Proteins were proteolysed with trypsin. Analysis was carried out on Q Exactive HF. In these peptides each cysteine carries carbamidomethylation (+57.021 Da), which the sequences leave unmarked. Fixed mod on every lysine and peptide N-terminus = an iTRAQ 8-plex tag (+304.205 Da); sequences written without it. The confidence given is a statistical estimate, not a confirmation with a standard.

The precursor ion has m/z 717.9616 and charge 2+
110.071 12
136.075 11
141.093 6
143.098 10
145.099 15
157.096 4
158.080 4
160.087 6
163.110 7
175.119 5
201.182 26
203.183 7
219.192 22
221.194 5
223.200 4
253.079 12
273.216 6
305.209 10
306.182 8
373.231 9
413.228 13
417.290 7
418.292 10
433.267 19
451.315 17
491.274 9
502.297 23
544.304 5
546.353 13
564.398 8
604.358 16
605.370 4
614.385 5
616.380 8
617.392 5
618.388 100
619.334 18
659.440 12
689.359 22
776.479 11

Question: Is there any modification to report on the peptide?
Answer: None to report.

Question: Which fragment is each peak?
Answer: 451.315 = y1; 564.398 = y2; 776.479 = y4; 433.267 = b1; 546.353 = b2; 659.440 = b3; 305.209 = cleaved tag

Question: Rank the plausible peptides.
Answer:
#1 QLLPDIK: 98%

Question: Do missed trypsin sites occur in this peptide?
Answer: It has none.

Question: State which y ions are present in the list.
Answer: y1, y2 and y4.

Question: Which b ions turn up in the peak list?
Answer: b1, b2 and b3.